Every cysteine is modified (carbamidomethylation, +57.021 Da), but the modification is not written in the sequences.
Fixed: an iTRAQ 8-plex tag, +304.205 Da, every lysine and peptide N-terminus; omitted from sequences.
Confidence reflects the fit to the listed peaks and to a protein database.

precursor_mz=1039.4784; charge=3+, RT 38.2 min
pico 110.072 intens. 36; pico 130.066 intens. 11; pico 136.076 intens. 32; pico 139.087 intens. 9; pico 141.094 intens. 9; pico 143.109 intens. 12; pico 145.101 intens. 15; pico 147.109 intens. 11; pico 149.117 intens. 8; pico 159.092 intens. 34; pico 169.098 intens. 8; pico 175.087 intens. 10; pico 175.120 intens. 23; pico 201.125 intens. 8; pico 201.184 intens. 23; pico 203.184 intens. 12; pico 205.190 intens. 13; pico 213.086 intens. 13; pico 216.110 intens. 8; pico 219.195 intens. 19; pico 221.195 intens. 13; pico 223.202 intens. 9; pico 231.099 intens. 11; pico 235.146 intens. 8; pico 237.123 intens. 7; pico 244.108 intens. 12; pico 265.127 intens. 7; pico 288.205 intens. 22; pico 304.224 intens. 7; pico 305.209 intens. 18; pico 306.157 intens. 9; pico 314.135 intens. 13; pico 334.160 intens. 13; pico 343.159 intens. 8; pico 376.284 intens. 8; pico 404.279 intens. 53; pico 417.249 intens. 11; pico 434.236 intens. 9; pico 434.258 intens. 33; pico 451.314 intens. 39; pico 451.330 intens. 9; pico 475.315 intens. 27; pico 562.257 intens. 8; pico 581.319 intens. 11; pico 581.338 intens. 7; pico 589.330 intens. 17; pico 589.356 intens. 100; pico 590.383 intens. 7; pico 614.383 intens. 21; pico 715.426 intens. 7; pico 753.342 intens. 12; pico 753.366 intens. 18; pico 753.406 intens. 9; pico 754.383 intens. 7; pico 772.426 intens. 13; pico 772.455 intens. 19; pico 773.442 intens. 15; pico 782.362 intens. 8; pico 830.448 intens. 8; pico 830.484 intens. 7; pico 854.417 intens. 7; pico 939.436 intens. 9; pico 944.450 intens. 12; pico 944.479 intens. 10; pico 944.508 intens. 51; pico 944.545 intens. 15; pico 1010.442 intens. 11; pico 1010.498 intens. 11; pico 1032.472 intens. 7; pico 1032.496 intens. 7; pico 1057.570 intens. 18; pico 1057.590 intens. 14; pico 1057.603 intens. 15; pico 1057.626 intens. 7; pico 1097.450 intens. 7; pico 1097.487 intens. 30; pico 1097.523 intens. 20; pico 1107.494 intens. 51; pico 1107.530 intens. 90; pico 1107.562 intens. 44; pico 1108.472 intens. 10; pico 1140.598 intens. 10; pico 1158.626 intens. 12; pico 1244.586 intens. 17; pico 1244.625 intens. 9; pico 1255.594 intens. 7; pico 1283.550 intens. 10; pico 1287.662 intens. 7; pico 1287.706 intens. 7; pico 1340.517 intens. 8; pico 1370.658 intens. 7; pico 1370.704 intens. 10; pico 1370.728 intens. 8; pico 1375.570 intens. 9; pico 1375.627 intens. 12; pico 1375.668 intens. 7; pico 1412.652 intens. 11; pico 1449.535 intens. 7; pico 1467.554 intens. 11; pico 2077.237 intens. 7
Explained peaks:
175.12 y1
288.21 y2
417.25 y3
939.44 y7
1010.50 y8
1107.53 y9
1244.59 y10
1375.63 y11
1010.44 y16^2
434.26 b1
581.32 b2
753.37 b4
854.42 b5
1097.52 b8
1412.65 b10
306.16 int(HPA)
110.07 H immonium
136.08 Y immonium
159.09 W immonium
Assignment: EFGDTGEGWETVEMHPAYTEEELR
Confidence: probable
Monoisotopic mass: 3115.4024 Da; Matched intensity: 27%; Backbone bonds with an ion: 14 of 23; Organism: Felis catus; Neutral mass: 3115.413 Da; Residues the ladder does not order: G3-D4, G6-G8, W9-E10, T11-E13, Y18-E21

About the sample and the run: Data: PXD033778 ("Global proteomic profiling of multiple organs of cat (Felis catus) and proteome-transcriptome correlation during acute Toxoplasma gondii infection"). Organism of origin: Felis catus. Tissue lysed in urea/thiourea, trypsin digestion, 8-plex iTRAQ labelling, SCX into 20 fractions, nanoLC on C18, TripleTOF 5600 data-dependent acquisition. Recorded for this sample: time: 7 days post-infection. Digestion of the proteins employed trypsin. Recorded on TripleTOF 5600.